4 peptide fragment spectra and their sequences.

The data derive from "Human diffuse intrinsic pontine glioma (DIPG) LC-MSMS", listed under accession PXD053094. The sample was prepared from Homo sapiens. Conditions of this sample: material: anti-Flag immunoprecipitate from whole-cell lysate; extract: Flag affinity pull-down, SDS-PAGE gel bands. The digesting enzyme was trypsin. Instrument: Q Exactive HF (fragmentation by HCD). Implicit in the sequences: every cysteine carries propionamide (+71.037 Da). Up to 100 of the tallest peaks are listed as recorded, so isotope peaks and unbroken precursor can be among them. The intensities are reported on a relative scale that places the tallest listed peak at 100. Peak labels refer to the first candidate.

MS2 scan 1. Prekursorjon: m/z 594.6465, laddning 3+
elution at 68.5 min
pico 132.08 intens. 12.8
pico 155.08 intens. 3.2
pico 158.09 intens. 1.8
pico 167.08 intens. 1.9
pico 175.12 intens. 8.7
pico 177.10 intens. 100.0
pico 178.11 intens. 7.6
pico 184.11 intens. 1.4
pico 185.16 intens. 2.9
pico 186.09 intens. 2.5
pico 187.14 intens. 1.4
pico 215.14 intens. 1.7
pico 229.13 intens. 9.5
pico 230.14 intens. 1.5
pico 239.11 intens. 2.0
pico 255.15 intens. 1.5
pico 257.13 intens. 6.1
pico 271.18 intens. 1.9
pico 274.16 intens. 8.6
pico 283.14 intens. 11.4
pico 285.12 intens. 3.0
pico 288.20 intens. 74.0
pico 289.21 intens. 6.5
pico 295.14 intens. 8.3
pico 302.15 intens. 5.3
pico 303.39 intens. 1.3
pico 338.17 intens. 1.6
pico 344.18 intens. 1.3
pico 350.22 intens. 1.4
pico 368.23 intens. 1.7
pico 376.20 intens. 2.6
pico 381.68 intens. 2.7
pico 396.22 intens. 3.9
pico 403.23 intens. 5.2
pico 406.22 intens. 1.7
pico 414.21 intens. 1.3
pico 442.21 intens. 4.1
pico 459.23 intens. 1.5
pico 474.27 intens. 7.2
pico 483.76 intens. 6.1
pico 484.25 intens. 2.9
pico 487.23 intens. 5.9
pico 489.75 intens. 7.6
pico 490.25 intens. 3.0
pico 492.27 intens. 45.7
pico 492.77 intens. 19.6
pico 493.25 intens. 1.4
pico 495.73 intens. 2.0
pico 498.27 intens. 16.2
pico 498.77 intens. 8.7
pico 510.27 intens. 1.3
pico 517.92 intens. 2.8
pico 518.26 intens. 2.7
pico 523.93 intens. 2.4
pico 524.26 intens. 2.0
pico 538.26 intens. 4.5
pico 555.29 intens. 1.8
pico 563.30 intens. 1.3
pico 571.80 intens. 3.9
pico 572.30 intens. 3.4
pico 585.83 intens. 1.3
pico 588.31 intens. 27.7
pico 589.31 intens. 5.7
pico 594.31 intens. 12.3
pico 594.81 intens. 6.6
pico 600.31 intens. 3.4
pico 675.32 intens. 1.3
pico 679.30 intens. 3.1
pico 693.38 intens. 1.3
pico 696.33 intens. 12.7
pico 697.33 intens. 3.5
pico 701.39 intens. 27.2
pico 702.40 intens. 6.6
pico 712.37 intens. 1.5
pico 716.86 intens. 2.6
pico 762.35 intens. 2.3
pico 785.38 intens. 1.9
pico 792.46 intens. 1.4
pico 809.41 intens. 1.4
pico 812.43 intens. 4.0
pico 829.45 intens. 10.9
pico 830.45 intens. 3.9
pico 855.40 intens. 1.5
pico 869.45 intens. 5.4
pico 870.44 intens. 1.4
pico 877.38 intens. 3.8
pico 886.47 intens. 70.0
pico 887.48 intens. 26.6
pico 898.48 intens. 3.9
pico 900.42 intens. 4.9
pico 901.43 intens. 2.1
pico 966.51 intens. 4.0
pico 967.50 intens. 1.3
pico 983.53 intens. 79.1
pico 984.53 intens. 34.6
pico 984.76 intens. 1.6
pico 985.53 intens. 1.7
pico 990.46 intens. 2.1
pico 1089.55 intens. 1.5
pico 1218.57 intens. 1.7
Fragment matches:
- y1-NH3, 158.09
- y1, 175.12
- a2, 185.16
- y5²⁺, 338.17
- b3, 350.22
- y6²⁺, 381.68
- y8²⁺, 495.73
- y13³⁺, 523.93
- y13³⁺+i, 524.26
- y4, 538.26
- y5, 675.32
- b6, 693.38
- y12²⁺, 716.86
- y6, 762.35
- y13²⁺, 785.38
- b7, 792.46
- y7, 877.38
- y8, 990.46
- y10, 1218.57
Candidate sequences: {"VLHTLEVLDSHSFER": "90%"}
Precursor mass error: +3.9 ppm
Taxon: Homo sapiens

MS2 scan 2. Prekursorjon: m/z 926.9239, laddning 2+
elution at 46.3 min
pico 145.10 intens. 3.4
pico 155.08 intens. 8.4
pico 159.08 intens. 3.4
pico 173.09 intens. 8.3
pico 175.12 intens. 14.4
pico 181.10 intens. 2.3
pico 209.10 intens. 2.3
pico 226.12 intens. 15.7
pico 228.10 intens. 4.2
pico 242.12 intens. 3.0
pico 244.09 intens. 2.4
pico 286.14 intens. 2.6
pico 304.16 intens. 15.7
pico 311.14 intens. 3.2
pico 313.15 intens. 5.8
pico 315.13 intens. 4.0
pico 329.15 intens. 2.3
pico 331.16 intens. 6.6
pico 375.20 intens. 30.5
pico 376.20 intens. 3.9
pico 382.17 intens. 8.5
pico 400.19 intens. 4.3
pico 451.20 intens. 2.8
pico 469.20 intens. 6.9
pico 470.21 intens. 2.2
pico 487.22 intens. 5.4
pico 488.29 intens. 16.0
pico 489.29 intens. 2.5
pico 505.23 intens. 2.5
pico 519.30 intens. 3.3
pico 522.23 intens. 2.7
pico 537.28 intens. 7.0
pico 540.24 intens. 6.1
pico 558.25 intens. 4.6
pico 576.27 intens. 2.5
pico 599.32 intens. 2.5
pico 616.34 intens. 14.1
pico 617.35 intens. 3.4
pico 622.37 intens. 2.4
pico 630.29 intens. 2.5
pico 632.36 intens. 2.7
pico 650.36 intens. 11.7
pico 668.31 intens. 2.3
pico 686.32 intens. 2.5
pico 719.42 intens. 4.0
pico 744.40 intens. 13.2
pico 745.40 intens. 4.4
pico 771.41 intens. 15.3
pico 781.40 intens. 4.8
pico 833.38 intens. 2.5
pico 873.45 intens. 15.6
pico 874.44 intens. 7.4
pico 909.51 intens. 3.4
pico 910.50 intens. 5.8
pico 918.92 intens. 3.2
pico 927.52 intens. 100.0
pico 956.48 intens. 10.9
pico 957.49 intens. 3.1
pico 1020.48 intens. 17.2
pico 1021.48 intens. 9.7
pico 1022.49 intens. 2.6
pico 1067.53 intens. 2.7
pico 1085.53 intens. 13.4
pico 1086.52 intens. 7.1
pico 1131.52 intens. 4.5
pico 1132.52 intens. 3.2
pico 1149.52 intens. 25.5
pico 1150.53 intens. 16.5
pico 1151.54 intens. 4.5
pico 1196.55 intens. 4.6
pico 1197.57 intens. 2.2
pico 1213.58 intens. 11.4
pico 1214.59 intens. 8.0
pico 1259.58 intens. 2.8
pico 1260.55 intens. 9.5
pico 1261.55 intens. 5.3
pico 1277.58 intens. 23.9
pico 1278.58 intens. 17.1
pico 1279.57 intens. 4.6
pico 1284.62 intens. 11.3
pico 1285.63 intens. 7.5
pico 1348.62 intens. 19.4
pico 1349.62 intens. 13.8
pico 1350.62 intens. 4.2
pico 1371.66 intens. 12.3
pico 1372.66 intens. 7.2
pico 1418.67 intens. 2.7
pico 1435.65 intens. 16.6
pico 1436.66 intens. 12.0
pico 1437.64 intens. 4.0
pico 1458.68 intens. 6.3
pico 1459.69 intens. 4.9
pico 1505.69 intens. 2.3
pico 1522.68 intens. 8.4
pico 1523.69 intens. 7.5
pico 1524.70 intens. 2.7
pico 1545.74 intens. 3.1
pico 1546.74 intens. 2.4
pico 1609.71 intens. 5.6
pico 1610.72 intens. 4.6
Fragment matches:
- a2, 145.10
- b2-H2O, 155.08
- internal-AS, 159.08
- b2, 173.09
- y1, 175.12
- b3-H2O, 226.12
- y2, 304.16
- internal-AQE-H2O, 311.14
- b4-H2O, 313.15
- internal-AQE, 329.15
- b4, 331.16
- y3, 375.20
- y3+i, 376.20
- b5-H2O, 400.19
- b6-H2O, 487.22
- y4, 488.29
- y4+i, 489.29
- b6, 505.23
- b7-H2O, 558.25
- b7, 576.27
- y5-NH3, 599.32
- y5, 616.34
- y5+i, 617.35
- y10-H2O²⁺, 630.29
- b8-H2O, 686.32
- y6, 744.40
- y6+i, 745.40
- b9, 833.38
- y7, 873.45
- y7+i, 874.44
- y8-CH4SO, 956.48
- y8-CH4SO+i, 957.49
- y8, 1020.48
- y8+i, 1021.48
- y8+2i, 1022.49
- y9-CH4SO, 1085.53
- y9-CH4SO+i, 1086.52
- y9-H2O, 1131.52
- y9-H2O+i, 1132.52
- y9, 1149.52
- y9+i, 1150.53
- y9+2i, 1151.54
- y10-CH4SO, 1213.58
- y10-CH4SO+i, 1214.59
- y10-H2O, 1259.58
- y10-NH3, 1260.55
- y10-NH3+i, 1261.55
- y10, 1277.58
- y10+i, 1278.58
- y11-CH4SO, 1284.62
- y11-CH4SO+i, 1285.63
- y11, 1348.62
- y11+i, 1349.62
- y11+2i, 1350.62
- y12-CH4SO, 1371.66
- y12-CH4SO+i, 1372.66
- y12, 1435.65
- y12+i, 1436.66
- y13-CH4SO, 1458.68
- y13-CH4SO+i, 1459.69
- y13, 1522.68
- y13+i, 1523.69
- y13+2i, 1524.70
- y14, 1609.71
- y14+i, 1610.72
Candidate sequences: {"ATASSSAQEM[+15.9949]EQQLAER": "99%"}
Precursor mass error: +3.4 ppm
Taxon: Homo sapiens

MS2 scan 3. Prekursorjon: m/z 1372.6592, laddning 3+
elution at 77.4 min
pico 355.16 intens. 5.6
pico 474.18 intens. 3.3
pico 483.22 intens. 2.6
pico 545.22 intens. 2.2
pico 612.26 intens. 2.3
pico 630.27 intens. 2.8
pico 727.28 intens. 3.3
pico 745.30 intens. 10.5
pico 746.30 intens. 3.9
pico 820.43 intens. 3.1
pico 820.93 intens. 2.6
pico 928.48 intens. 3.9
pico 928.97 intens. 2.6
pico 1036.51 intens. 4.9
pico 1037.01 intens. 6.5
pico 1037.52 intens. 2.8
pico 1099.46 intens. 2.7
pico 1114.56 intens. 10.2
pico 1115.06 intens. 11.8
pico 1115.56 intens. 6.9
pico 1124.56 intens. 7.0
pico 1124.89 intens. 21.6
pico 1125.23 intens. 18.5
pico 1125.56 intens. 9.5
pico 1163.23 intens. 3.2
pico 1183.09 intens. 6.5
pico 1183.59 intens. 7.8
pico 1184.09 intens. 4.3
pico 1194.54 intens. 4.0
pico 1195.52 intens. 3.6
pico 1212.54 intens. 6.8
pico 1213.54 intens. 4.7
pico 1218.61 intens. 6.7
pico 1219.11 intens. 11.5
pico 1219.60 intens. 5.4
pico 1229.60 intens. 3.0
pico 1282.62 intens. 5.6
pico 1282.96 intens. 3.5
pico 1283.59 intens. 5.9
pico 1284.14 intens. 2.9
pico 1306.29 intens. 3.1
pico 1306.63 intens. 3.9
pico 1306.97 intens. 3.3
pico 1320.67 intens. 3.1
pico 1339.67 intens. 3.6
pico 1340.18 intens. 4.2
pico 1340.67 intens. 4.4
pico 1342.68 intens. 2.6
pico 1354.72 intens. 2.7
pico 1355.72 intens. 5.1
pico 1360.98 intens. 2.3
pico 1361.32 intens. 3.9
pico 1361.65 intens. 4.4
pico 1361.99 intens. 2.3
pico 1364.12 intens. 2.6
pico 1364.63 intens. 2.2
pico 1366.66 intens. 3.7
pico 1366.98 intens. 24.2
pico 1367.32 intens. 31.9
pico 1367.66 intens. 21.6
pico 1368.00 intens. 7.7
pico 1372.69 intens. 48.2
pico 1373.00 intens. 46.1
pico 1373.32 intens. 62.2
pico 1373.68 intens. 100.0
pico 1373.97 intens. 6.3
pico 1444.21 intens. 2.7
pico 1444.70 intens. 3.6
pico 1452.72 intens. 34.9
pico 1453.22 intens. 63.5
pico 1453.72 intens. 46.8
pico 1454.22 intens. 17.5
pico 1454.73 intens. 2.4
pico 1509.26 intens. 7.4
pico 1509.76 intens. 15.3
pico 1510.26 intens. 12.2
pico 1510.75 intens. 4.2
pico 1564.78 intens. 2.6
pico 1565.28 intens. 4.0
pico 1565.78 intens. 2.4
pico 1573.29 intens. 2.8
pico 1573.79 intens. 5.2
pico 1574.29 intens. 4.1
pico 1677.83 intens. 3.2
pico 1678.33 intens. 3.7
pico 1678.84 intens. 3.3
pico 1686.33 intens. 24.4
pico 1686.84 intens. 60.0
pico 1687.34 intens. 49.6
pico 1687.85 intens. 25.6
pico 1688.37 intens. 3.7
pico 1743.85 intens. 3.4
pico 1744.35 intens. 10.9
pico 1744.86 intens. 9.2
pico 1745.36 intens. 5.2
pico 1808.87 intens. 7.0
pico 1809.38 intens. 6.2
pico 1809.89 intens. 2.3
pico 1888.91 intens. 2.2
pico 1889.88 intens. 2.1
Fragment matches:
- b4-H2O, 355.16
- internal-TQED, 474.18
- b5-H2O, 483.22
- b6-H2O, 612.26
- b6, 630.27
- b7-H2O, 727.28
- b7, 745.30
- b7+i, 746.30
- y14²⁺, 820.43
- y14²⁺+i, 820.93
- y16²⁺, 928.48
- y16²⁺+i, 928.97
- y18²⁺, 1036.51
- y18²⁺+i, 1037.01
- y18²⁺+2i, 1037.52
- b10, 1099.46
- y20²⁺, 1114.56
- y20²⁺+i, 1115.06
- y20²⁺+2i, 1115.56
- y21²⁺, 1183.09
- y21²⁺+i, 1183.59
- y21²⁺+2i, 1184.09
- b11-H2O, 1194.54
- b11-NH3, 1195.52
- b11, 1212.54
- b11+i, 1213.54
- y22²⁺, 1218.61
- y22²⁺+i, 1219.11
- y24²⁺, 1339.67
- y24²⁺+i, 1340.18
- y24²⁺+2i, 1340.67
- precursor-H2O³⁺, 1366.66
- precursor-NH3³⁺, 1366.98
- precursor-NH3³⁺+i, 1367.32
- precursor-NH3³⁺+2i, 1367.66
- precursor-NH3³⁺+3i, 1368.00
- y26-NH3²⁺, 1444.21
- y26-NH3²⁺+i, 1444.70
- y26²⁺, 1452.72
- y26²⁺+i, 1453.22
- y26²⁺+2i, 1453.72
- y26²⁺+3i, 1454.22
- y27²⁺, 1509.26
- y27²⁺+i, 1509.76
- y27²⁺+2i, 1510.26
- y27²⁺+3i, 1510.75
- y28-NH3²⁺, 1564.78
- y28-NH3²⁺+i, 1565.28
- y28-NH3²⁺+2i, 1565.78
- y28²⁺, 1573.29
- y28²⁺+i, 1573.79
- y28²⁺+2i, 1574.29
- y30-NH3²⁺, 1677.83
- y30-NH3²⁺+i, 1678.33
- y30-NH3²⁺+2i, 1678.84
- y30²⁺, 1686.33
- y30²⁺+i, 1686.84
- y30²⁺+2i, 1687.34
- y30²⁺+3i, 1687.85
- y31²⁺, 1743.85
- y31²⁺+i, 1744.35
- y31²⁺+2i, 1744.86
- y31²⁺+3i, 1745.36
Candidate sequences: {"EAATQEDPEQLPELEAHGVSESEGEERPVAEEEILLR": "99%"}
Precursor mass error: +2.5 ppm
Taxon: Homo sapiens

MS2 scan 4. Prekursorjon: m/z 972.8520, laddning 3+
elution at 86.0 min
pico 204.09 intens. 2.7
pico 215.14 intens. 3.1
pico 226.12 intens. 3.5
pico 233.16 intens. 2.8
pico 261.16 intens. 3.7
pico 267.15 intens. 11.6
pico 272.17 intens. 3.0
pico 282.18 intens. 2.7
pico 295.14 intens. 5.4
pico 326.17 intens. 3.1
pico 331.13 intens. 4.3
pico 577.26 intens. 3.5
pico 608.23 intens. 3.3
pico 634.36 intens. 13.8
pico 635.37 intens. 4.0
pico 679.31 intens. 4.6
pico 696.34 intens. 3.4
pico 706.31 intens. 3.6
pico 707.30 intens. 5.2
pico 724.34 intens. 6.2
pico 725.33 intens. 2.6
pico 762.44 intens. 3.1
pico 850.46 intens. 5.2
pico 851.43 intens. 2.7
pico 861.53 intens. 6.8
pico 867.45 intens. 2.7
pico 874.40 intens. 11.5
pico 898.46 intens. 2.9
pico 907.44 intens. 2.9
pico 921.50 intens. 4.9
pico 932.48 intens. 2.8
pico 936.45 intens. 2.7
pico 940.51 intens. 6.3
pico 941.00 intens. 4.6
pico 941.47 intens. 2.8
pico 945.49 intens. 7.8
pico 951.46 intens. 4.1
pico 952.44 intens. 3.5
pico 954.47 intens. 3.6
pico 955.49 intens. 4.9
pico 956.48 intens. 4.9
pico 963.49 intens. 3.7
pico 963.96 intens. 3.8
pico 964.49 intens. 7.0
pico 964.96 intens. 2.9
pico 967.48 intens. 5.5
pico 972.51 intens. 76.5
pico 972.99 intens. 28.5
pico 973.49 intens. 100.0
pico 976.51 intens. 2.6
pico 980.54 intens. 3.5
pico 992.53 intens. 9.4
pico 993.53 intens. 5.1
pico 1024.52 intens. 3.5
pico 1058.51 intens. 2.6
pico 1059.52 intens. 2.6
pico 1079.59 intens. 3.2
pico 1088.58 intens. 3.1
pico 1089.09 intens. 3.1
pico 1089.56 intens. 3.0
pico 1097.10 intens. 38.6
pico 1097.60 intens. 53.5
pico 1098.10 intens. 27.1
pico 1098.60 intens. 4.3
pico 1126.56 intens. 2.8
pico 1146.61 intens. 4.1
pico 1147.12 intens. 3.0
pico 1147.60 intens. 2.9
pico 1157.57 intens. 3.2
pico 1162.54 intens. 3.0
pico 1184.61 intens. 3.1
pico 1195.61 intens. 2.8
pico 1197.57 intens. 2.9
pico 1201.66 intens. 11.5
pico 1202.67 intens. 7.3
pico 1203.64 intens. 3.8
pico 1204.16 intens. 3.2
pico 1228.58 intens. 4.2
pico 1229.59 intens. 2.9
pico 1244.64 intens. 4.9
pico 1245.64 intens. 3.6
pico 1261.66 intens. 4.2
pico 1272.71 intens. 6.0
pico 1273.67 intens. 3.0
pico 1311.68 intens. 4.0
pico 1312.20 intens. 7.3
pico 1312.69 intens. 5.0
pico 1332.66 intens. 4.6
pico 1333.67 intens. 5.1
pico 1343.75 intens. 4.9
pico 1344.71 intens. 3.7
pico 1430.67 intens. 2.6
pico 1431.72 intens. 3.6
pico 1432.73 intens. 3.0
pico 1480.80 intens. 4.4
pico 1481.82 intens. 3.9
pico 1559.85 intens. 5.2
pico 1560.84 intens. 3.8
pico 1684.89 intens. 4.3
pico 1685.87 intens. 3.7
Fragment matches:
- a2, 267.15
- internal-PAL, 282.18
- b2, 295.14
- internal-TDN, 331.13
- b5-NH3, 608.23
- y5, 634.36
- y5+i, 635.37
- a6, 696.34
- b6-H2O, 706.31
- b6-NH3, 707.30
- b6, 724.34
- y6, 762.44
- y7, 861.53
- b8-H2O, 874.40
- b17-NH3²⁺, 898.46
- y20-NH3²⁺, 1088.58
- y20²⁺, 1097.10
- y20²⁺+i, 1097.60
- y20²⁺+2i, 1098.10
- y20²⁺+3i, 1098.60
- y21²⁺, 1146.61
- y21²⁺+i, 1147.12
- y10-NH3, 1184.61
- y10, 1201.66
- y10+i, 1202.67
- y22²⁺, 1203.64
- y22²⁺+i, 1204.16
- y11, 1272.71
- y24²⁺, 1311.68
- y12, 1343.75
- y13, 1480.80
- y13+i, 1481.82
- y15, 1684.89
Candidate sequences: {"FFTDNVPALVQGFHAAPQDVKPNYLK": "90%"}
Precursor mass error: +12.7 ppm
Taxon: Homo sapiens